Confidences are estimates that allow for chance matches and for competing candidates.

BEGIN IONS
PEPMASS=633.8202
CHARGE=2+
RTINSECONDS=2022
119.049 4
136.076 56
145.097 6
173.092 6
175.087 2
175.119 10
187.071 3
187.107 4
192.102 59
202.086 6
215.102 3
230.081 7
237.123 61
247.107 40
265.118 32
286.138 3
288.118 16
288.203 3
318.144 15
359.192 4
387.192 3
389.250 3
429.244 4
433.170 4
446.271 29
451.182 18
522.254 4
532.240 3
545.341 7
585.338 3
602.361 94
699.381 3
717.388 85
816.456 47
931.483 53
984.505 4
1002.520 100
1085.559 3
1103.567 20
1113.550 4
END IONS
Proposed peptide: YTADVDGVGTLR
Confidence: very strong, 99%
Modified residues: none
Formula: C54H87N15O20
Theoretical neutral mass: 1265.6252 Da
Share of listed intensity explained: 89%
Source protein: GDP-mannose 4,6 dehydratase (GMDS, O60547)
Order not fixed by the main ion series: none
Fragment annotation: 136.076 (imm(Y)) | 145.097 (int. TA-CO) | 173.092 (int. TA) | 175.119 (y1) | 187.071 (int. AD) | 187.107 (int. DV-CO) | 215.102 (int. DV) | 237.123 (a2) | 247.107 (b2-H2O) | 265.118 (b2) | 286.138 (int. ADV) | 288.118 (int. TAD) | 288.203 (y2) | 318.144 (b3-H2O) | 389.250 (y3) | 429.244 (y4-NH3) | 433.170 (b4-H2O) | 446.271 (y4) | 451.182 (b4) | 532.240 (b5-H2O) | 545.341 (y5) | 585.338 (y6-NH3) | 602.361 (y6) | 699.381 (y7-H2O) | 717.388 (y7) | 816.456 (y8) | 931.483 (y9) | 984.505 (y10-H2O) | 1002.520 (y10) | 1085.559 (y11-H2O) | 1103.567 (y11)

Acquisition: The sample under study is from Homo sapiens. Fragmentation = HCD.